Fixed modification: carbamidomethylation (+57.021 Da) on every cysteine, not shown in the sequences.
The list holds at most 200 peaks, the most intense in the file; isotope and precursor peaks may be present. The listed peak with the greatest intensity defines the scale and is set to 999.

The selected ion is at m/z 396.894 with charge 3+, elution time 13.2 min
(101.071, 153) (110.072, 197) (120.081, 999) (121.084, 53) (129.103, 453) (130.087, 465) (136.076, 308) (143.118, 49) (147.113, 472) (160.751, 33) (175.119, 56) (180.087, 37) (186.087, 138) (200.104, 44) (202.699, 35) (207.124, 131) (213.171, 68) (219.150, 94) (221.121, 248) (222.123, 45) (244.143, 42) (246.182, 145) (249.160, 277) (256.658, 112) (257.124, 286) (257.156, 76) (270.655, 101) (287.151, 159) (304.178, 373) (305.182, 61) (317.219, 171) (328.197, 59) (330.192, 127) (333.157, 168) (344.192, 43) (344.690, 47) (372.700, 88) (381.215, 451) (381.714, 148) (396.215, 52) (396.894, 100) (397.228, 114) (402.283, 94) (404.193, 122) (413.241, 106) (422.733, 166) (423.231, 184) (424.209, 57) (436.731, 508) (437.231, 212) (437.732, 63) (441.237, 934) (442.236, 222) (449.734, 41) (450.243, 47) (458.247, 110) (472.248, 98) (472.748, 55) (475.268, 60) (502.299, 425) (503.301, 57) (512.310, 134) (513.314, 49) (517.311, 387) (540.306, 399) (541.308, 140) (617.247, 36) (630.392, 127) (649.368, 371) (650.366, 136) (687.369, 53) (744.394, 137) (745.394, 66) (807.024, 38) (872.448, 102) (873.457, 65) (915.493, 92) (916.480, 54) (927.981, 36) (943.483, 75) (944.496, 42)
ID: FRHVFGQAVK, 0.99
PTMs: none | Share of listed intensity explained: 74% | Cleavages seen: 8 of 9 | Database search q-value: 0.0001 | Protein match: Coronin-1C (CORO1C, Q9ULV4) | Taxon: Homo sapiens | Observed mass: 1187.660 Da
Ion assignments:
120.081,immonium F
441.237,b3
436.731,b7++
147.113,y1
130.087,y1-NH3
129.103,y1-H2O
502.299,y5
540.306,b4
304.178,b2
649.368,y6
257.124,internal GQA
221.121,b3++
442.236,b3 13C
437.231,b7++ 13C
110.072,immonium H
423.231,b3-H2O
317.219,y3
333.157,internal FGQ
287.151,b2-NH3
101.071,immonium Q
246.182,y2
541.308,b4 13C
186.087,internal GQ
744.394,b6
650.366,y6 13C
512.310,a4
404.193,internal FGQA
397.228,p+++ 13C
413.241,a3
872.448,b7
270.655,b4++
396.894,p+++
472.248,b8++
915.493,a8
372.700,b6++
943.483,b8
745.394,b6 13C
873.457,b7 13C
437.732,b7++ 13C2
305.182,b2 13C
424.209,b3-NH3
503.301,y5 13C
472.748,b8++ 13C
687.369,b5
121.084,immonium F 13C
513.314,a4 13C
200.104,internal QA
344.192,b5++

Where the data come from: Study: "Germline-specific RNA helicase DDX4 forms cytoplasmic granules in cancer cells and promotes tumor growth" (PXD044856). Sample organism: Homo sapiens. Recorded for this sample: treatment: anti-DDX4 immunoprecipitation; extract: immunoprecipitate. Proteins were subjected to digestion with trypsin. Instrument: LTQ Orbitrap Elite, HCD.